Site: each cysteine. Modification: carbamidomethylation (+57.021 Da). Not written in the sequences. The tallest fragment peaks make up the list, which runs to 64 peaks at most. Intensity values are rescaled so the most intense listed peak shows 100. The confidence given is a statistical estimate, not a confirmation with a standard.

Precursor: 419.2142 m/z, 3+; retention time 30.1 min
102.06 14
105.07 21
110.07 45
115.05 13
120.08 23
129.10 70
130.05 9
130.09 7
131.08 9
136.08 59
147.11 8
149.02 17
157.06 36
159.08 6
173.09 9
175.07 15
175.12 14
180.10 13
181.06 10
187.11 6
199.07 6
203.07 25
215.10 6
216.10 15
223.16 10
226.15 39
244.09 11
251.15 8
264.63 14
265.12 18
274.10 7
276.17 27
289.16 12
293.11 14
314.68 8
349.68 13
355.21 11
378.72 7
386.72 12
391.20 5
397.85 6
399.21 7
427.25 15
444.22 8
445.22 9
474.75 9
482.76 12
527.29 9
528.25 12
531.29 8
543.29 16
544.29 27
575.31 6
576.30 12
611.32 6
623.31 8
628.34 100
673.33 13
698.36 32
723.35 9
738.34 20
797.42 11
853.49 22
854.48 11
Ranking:
* SDAEPKPIENR (confidence 99%)
Monoisotopic mass: 1254.6204 Da | Explained intensity: 26% | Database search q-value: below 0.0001 | Measured neutral mass: 1254.621 Da | Order taken from the database: S1-D2, I8-E9
Fragment assignments: 175.12 y1, 289.16 y2, 531.29 y4, 628.34 y5, 314.68 y5++, 378.72 y6++, 853.49 y7, 427.25 y7++, 527.29 y9++, 203.07 b2, 274.10 b3, 611.32 y5-NH3, 482.76 y8-H2O++, 175.07 a2, 102.06 E immonium

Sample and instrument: Enzyme used for proteolysis: trypsin. How were the ions fragmented? By HCD.